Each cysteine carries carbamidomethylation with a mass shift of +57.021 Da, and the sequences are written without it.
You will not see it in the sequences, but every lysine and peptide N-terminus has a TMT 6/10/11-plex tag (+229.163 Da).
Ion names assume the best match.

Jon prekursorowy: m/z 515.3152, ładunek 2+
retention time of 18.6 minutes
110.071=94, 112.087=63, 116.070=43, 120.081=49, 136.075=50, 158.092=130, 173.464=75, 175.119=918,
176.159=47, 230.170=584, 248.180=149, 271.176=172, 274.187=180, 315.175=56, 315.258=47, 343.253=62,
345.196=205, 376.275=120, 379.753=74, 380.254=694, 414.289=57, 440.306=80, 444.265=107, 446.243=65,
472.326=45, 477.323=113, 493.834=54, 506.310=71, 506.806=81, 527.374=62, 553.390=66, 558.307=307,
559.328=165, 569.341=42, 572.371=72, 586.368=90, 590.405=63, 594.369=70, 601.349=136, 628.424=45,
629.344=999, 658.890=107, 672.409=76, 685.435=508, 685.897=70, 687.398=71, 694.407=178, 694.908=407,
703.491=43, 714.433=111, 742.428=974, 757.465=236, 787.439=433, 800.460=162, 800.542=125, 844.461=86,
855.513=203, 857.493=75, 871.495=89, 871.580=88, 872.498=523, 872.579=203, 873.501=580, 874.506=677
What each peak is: 175.119 is y1 +R, 472.326 is y4 +ALI, 586.368 is y5 +N, 685.435 is y6 +V, 345.196 is b1 +D, 444.265 is b2 +V, 558.307 is b3 +N, 629.344 is b4 +A, 742.428 is b5 +L, 855.513 is b6 +I, 158.092 is y1-NH3, 271.176 is y2-NH3, 569.341 is y5-NH3, 601.349 is a4, 714.433 is a5, 506.310 is parent-H2O²⁺, 506.806 is parent-NH3²⁺, 112.087 is imm(R-NH3), 230.170 is tag ion
ID: DVNALIR
Confidence: uncertain
Not ruled out: DVNALLR, uncertain
The sequence fits with Ile and with Leu.
Neutral mass: 1028.616 Da

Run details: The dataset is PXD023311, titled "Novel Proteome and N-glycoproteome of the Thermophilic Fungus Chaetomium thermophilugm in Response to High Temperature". The specimen is from Thermochaetoides thermophila. The digest was prepared with trypsin. Measured on Q Exactive Plus (HCD).